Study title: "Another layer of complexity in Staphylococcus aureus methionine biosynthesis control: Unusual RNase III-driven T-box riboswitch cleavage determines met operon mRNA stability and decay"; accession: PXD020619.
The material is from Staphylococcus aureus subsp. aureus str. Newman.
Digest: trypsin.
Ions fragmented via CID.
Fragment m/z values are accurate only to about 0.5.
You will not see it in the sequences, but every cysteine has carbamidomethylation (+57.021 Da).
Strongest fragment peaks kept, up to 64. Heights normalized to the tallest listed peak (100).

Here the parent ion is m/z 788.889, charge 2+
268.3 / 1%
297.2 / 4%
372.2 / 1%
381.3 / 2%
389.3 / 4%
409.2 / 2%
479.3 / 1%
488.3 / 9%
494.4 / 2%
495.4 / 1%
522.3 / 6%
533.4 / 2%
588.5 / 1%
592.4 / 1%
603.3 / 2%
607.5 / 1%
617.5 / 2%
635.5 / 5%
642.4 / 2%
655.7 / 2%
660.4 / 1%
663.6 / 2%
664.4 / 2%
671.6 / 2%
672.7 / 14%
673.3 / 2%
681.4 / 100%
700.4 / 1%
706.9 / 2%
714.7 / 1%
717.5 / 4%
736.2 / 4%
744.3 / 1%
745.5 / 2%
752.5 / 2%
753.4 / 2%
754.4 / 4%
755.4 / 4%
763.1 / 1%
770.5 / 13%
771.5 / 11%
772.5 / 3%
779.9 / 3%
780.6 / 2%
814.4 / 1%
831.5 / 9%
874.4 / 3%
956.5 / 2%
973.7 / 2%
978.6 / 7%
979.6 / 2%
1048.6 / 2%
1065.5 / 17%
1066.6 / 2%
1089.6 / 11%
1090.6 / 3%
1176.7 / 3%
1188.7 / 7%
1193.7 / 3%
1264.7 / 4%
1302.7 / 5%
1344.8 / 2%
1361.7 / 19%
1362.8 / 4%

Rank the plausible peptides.
- SKPAQSFNNDVNQK (confident)

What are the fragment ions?
389.3 is y3+ | 488.3 is y4+ | 494.4 is b5-H2O+ | 672.7 is y12-H2O++ | 681.4 is y12++ | 717.5 is y6+ | 831.5 is y7+ | 978.6 is y8+ | 979.6 is y8+ iso1 | 1048.6 is y9-NH3+ | 1065.5 is y9+ | 1066.6 is y9+ iso1 | 1089.6 is b10+ | 1090.6 is b10+ iso1 | 1176.7 is y10-NH3+ | 1188.7 is b11+ | 1193.7 is y10+ | 1264.7 is y11+ | 1302.7 is b12+ | 1344.8 is y12-NH3+ | 1361.7 is y12+ | 1362.8 is y12+ iso1

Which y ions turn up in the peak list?
y3, y4, y6, y7, y8, y9, y10, y11 and y12.

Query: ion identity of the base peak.
Identity of m/z 681.4: y12++ - the last 12 residues (PAQSFNNDVNQK), charge 2+.